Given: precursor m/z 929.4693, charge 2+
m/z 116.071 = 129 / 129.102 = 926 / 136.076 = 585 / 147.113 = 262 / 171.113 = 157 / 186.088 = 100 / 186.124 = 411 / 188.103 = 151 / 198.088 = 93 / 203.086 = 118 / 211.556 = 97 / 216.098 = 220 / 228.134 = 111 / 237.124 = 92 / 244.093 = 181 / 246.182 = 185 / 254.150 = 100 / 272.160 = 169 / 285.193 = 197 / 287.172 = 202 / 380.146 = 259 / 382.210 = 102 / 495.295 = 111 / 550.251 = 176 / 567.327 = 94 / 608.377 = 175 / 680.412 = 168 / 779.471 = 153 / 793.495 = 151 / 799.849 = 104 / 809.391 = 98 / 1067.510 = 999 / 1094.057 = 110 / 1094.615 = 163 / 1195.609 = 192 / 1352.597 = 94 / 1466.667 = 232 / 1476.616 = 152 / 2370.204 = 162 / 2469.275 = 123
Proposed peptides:
1) VATYDLKPE(me)MSAYEVK	outside chance
2) VATYDLKPEMSAYE(me)VK	outside chance
Neutral mass: 1856.924 Da
Interpreted peaks, assuming the first:
| m/z | ion |
|---|---|
| 1067.510 | y_9 |
| 129.102 | y_1-H2O |
| 136.076 | immonium Y |
| 147.113 | y_1 |
| 380.146 | int TYD |
| 1195.609 | y_10 |
| 246.182 | y_2 |
| 550.251 | b_5 |
| 272.160 | b_3 |
| 171.113 | b_2 |
| 254.150 | b_3-H2O |
| 809.391 | y_7-H2O |

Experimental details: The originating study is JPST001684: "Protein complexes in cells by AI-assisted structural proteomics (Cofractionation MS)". Sample organism: Bacillus subtilis subsp. subtilis str. 168. Recorded for this sample: strain: 168. Cleavage enzyme: trypsin. Measurements were performed with Q Exactive as the instrument.